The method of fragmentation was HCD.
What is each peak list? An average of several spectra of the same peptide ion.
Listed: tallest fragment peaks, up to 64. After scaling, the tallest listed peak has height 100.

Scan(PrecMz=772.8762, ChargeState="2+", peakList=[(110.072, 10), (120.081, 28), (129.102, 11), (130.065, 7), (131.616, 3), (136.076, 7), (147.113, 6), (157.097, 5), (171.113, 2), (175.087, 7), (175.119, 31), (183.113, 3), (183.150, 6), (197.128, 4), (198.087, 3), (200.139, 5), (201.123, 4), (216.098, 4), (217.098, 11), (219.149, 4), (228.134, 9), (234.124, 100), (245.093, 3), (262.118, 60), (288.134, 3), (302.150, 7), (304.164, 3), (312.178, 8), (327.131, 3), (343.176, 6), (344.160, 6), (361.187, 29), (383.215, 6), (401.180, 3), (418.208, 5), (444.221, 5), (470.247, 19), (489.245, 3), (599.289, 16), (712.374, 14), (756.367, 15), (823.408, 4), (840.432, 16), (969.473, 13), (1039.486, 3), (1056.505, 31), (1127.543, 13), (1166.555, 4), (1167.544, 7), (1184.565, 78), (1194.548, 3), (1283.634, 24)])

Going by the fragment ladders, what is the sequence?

The precursor at m/z 772.8762, charge 2+, has a neutral mass of 1543.738 Da.

Start at 19.018 (water plus a proton) and follow the y series from the C-terminus:
y1 175.119: +156.101 = R
y2 312.178: +137.059 = H
y3 383.215: +71.037 = A
y4 470.247: +87.032 = S
y5 599.289: +129.042 = E
y6 712.374: +113.085 = L/I
y7 840.432: +128.058 = Q
y8 969.473: +129.041 = E
y9 1056.505: +87.032 = S
y10 1127.543: +71.038 = A
y11 1184.565: +57.022 = G
y12 1283.634: +99.069 = V
From the end of the y ladder to the whole peptide (MH+): 261.11 = a gap that may be F + N (this step gives no order)

b series, read from the N-terminus, beginning at a proton (1.007):
b2 262.118: +261.111 = a gap that may be F + N (this step gives no order)
b3 361.187: +99.069 = V
b4 418.208: +57.021 = G
b5 489.245: +71.037 = A

Combined: [gap 261.111]VGASEQLESAHR. These steps give only the mass of each gap. Each L may be isoleucine.

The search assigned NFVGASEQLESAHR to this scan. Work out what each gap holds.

261.111 = NF (calculated 261.111)
The whole peptide comes to 1543.738 Da, against 1543.738 measured.

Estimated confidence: 99%
Peak annotations:
  110.072 immonium H
  120.081 immonium F
  129.102 internal-VG-28
  157.097 internal-VG
  175.119 y1
  198.087 internal-GAS-18
  216.098 internal-GAS
  228.134 internal-VGA
  234.124 a2
  245.093 b2-17
  262.118 b2
  304.164 internal-FVG
  312.178 y2
  343.176 b3-18
  344.160 b3-17
  361.187 b3
  383.215 y3
  401.180 b4-17
  418.208 b4
  470.247 y4
  489.245 b5
  599.289 y5
  712.374 y6
  823.408 y7-17
  840.432 y7
  969.473 y8
  1039.486 y9-17
  1056.505 y9
  1127.543 y10
  1166.555 y11-18
  1167.544 y11-17
  1184.565 y11
  1283.634 y12